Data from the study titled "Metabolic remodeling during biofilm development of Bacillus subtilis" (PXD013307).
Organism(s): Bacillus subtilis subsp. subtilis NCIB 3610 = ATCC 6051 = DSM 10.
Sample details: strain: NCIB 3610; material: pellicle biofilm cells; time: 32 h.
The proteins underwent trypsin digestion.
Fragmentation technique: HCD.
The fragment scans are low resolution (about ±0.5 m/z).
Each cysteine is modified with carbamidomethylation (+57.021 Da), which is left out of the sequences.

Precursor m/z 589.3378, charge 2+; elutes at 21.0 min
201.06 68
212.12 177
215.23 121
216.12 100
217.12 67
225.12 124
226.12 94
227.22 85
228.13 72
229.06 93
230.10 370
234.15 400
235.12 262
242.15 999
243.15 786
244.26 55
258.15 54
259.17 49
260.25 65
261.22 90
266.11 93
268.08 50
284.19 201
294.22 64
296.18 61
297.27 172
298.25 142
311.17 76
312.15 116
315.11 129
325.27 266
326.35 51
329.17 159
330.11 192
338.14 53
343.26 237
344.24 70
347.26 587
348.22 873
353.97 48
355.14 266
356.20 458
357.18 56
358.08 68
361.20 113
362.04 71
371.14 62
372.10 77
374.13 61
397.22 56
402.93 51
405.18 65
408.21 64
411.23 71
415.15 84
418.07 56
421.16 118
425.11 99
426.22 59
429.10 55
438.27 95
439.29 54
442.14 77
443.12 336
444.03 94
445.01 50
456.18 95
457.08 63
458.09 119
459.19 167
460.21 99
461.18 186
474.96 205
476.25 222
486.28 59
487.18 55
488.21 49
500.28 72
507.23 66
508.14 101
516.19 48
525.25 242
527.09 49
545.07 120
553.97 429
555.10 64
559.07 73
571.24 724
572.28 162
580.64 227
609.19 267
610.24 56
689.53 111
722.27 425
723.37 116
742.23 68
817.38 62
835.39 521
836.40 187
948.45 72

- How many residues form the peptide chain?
  Its length is 11 residues.

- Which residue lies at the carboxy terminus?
  K = lysine.

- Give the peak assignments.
  835.39 y7
722.27 y6
230.10 b3
609.19 y5
325.27 b4-H2O
525.25 y9²⁺
343.26 b4
474.96 y8²⁺
284.19 y2
836.40 y7 iso1
212.12 b3-H2O
315.11 a4
421.16 y3
723.37 y6 iso1
508.14 y4
456.18 b5
438.27 b5-H2O
266.11 y2-H2O
948.45 y8
817.38 y7-H2O
610.24 y5 iso1

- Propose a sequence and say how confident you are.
  GATIIITSHHK (almost certain, 99%)

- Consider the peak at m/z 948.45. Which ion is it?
  The signal at m/z 948.45 is annotated y8: the last 8 residues (IIITSHHK), charge 1+.

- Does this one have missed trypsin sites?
  No missed cleavages.

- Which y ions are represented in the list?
  y2, y3, y4, y5, y6, y7, y8 and y9.